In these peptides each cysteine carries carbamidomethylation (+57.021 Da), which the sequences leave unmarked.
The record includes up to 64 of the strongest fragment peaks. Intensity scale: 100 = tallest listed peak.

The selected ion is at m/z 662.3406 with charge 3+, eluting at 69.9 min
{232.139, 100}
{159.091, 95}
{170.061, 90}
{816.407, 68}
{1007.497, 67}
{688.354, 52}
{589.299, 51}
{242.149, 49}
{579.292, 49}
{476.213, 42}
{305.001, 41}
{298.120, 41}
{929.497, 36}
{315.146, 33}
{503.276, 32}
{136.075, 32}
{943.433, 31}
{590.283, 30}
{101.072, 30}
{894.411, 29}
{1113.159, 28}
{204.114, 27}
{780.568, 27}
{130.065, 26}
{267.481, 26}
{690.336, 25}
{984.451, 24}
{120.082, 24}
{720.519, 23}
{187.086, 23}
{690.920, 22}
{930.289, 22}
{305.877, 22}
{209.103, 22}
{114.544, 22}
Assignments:
232.139 y2
816.407 y7
688.354 y6
589.299 y5
579.292 b5
476.213 y4
929.497 y8
136.075 immonium Y
943.433 b8
101.072 immonium Q
209.103 b2
Interpretation: AHQEIYNSLLQVLEDGR (confidence 99%)
PTMs: none | Molecular formula: C86H137N25O29 | Mass error: -0.7 ppm | Bonds covered: 9 of 16 | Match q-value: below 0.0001 | Protein: ATP-dependent Clp protease ATP-binding subunit ClpC1 (clpC1, P9WPC9) | Position in protein: 630-646 | Taxon: Mycobacterium tuberculosis | Neutral mass: 1984.000 Da

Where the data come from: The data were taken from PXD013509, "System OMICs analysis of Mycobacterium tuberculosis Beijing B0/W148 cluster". The sample material stems from Mycobacterium tuberculosis. Conditions of this sample: material: cells; medium: Middlebrook 7H9 with OADC; extract: whole-cell lysate, in-gel trypsin digest. Protein cleavage by trypsin. Measurements were performed with Q Exactive as the instrument.